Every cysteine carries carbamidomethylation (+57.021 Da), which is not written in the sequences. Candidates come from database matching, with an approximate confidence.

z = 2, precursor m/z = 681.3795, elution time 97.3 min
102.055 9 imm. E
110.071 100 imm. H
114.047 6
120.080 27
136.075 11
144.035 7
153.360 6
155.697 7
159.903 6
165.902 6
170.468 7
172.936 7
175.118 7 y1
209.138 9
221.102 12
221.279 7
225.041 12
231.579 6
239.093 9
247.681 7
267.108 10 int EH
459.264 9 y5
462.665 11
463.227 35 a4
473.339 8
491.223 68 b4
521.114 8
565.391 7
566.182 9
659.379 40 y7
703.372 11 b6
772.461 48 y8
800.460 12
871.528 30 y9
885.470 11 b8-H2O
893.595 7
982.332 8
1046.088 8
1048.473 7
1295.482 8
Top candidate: [Gln->pyro-Glu]-QLEHVLSIGLGGR
ID confidence: fairly high
Modified residues: cyclisation to pyroglutamate on the N-terminus; Formula: C60H100N18O18; Theoretical neutral mass: 1360.7463 Da; Precursor mass error: -1.4 ppm; Bond coverage: 5 of 12; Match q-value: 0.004; Protein's organism: Brugia malayi; Order not fixed by the main ion series: Q1-H4, S7-I8, G9-G12

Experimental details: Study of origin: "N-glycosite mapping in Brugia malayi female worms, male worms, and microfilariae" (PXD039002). Sample source (organism): Brugia malayi. Digestion: trypsin. How were the spectra acquired? On Q Exactive, using HCD.